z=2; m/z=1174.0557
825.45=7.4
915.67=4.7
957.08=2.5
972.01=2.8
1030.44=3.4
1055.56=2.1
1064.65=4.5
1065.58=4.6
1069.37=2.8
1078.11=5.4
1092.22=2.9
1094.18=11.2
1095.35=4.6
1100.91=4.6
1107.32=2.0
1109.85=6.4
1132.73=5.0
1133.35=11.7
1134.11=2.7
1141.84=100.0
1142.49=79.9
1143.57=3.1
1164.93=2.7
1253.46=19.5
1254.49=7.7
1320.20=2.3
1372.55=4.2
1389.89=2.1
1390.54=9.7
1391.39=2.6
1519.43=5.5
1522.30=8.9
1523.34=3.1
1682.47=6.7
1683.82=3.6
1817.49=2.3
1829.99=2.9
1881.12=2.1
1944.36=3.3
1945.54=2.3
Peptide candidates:
1. AM(+15.99)WLFYEHPESDFFGAKQK - very strong, 99%
Explained intensity: 27% | Backbone bonds with an ion: 6 of 18 | Protein match: Aldehyde-alcohol dehydrogenase (C8U37_1337, A0A2T5I843) | Protein's organism: Trichococcus patagoniensis | Order not shown by the fragments: A1-F5, P9-E10, S11-D12, F13-K19
What each peak is: 825.45 y7; 957.08 b7; 1094.18 b8; 1095.35 b8 M+1; 1164.93 parent-H2O²⁺; 1253.46 y11; 1254.49 y11 M+1; 1320.20 b10; 1372.55 y12-H2O; 1390.54 y12; 1391.39 y12 M+1; 1519.43 y13; 1522.30 b12; 1523.34 b12 M+1; 1682.47 y14

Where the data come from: The material is from Trichococcus patagoniensis. Conditions of this sample: strain: DSM 18806T; material: cells; treatment: growth at 30 °C; extract: French press lysate, in-gel tryptic digest; fraction: gel slice a. The proteins had been digested by trypsin. Mass spectrometer: LTQ Orbitrap. Fragmentation method: CID. Expect fragment mass errors of up to 0.5 m/z.